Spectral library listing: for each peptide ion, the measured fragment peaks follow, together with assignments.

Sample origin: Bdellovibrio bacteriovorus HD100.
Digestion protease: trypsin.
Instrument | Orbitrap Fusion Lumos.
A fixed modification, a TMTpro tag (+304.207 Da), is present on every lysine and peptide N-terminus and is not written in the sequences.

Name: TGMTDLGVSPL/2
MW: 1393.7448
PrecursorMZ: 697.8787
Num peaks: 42
118.662 4
141.995 6
157.097 10 int GV
167.055 14
185.092 11 int SP
188.565 5
210.069 5
221.083 11
225.042 39
226.813 35
226.829 56
229.154 100 y2
239.095 50
281.051 6
295.103 15
299.061 27
313.112 8
316.186 27 y3
355.070 6
369.122 17
371.440 6
387.929 5
396.699 9
406.261 8 b1
463.282 6 b2
493.951 5
566.330 6 a3
594.323 15 b3
625.982 5
695.370 8 b4
745.380 7
810.397 97 b5
895.486 6 a6
923.486 19 b6
951.377 5
962.502 7
980.502 77 b7
981.491 7
1051.578 8 a8
1079.572 22 b8
1148.590 9 b9-H2O
1166.601 18 b9
Conf.: 99%

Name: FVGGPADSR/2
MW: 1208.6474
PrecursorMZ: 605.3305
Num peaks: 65
226.811 2
226.827 8
230.169 9
233.180 3
244.140 1 y2-H2O
245.124 4 y2-NH3
262.150 100 y2
283.139 1 int GGPA
284.123 3 int PAD
304.690 1
305.214 8 tag ion
342.140 1
360.150 2 y3-NH3
362.236 14
377.177 2 y3
380.156 1
388.287 2
398.166 2
424.287 7 a1
447.325 9
451.320 14
452.283 20 b1
475.319 19
485.234 1
497.235 1
528.240 3 y5-NH3
545.266 3 y5
548.372 2
551.350 12 b2
566.347 4
577.315 2
578.313 3
579.317 3
585.261 3 y6-NH3
602.287 3 y6
608.371 7 b3
637.389 2
642.283 3 y7-NH3
659.309 10 y7
665.393 18 b4
716.424 1
734.436 22
741.352 2 y8-NH3
758.369 9
758.440 2
759.446 4
787.373 3
793.394 2
805.487 2 a6
833.481 4 b6
848.522 2
905.446 3
905.546 2
948.509 27 b7
959.461 1
977.479 3
979.587 2
980.481 4
993.502 1
1048.513 54
1052.526 26
1052.632 10
1053.635 11
1054.534 33
1055.520 17
Conf.: 99%

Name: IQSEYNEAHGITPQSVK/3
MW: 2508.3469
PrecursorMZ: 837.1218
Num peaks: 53
110.071 28 imm(H)
226.822 76
230.170 9
233.180 4
266.125 6 int AHG
290.161 4
305.215 10 tag ion
372.715 5
390.304 8 a1
391.209 8
412.218 4 int PQSV
418.298 27 b1
422.464 3
431.769 14 y5++
451.319 54 y1
463.250 4
482.293 6 y6++
546.353 18 b2
547.364 5
550.388 15 y2
575.348 4
584.792 18
633.386 8 b3
635.876 8 y9++
636.376 13
637.421 29 y3
674.844 13
688.841 31 b9++
717.352 86 b10++
759.897 15
762.431 27 b4
765.479 10 y4
773.897 14 b11++
774.393 19 b11++ iso1
815.414 22 b12-H2O++
824.418 12 b12++
831.454 10 precursor-NH3+++
862.531 100 y5
925.492 11 b5
963.579 32 y6
1006.538 4
1039.534 11 b6
1076.673 5
1133.684 17 y8
1168.586 31 b7
1175.114 13
1177.121 8
1239.616 50 b8
1271.757 6
1386.626 4
1571.352 4
1861.048 5
2143.451 6
Conf.: 99%